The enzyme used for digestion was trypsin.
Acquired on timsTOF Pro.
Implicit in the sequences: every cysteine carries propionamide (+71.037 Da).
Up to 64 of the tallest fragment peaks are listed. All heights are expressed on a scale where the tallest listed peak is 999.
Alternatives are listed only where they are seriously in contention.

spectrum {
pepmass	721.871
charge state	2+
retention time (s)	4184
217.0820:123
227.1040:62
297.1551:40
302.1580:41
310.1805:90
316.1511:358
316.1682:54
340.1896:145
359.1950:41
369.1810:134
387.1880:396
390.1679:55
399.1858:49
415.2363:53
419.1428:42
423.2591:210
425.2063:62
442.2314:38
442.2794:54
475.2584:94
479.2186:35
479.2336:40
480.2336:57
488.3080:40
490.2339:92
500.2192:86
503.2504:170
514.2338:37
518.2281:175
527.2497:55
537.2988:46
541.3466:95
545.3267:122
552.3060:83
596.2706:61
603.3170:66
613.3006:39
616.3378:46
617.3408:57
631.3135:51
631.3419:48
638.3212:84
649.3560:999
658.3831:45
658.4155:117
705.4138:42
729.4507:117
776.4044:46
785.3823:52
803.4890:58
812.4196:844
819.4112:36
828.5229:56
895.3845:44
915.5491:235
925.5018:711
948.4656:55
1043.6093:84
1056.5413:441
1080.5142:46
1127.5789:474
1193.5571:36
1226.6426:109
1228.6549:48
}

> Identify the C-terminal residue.
It is lysine (K).

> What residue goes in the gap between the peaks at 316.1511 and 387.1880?
They sit 71.0369 apart, and that matches alanine (A) (residue mass 71.0371).

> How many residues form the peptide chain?
It contains 12 residues.

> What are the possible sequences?
* SEVAMLYPELYK (confidence 99%)

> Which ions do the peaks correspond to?
217.0820 = b(2)+, 227.1040 = int PE, 310.1805 = y(2)+, 316.1511 = b(3)+, 316.1682 = int AML, 340.1896 = int PEL, 359.1950 = a(4)+, 369.1810 = b(4)-H2O+, 387.1880 = b(4)+, 390.1679 = int YPE, 415.2363 = int VAML, 423.2591 = y(3)+, 479.2336 = int AMLY, 490.2339 = a(5)+, 500.2192 = b(5)-H2O+, 503.2504 = int LYPE, 518.2281 = b(5)+, 552.3060 = y(4)+, 603.3170 = a(6)+, 613.3006 = b(6)-H2O+, 631.3135 = b(6)+, 631.3419 = y(5)-H2O+, 649.3560 = y(5)+, 812.4196 = y(6)+, 925.5018 = y(7)+, 1056.5413 = y(8)+, 1127.5789 = y(9)+, 1226.6426 = y(10)+

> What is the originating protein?
Probable phospholipid-transporting ATPase IIA (ATP9A, O75110), residues 900 to 911.

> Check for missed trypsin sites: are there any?
No.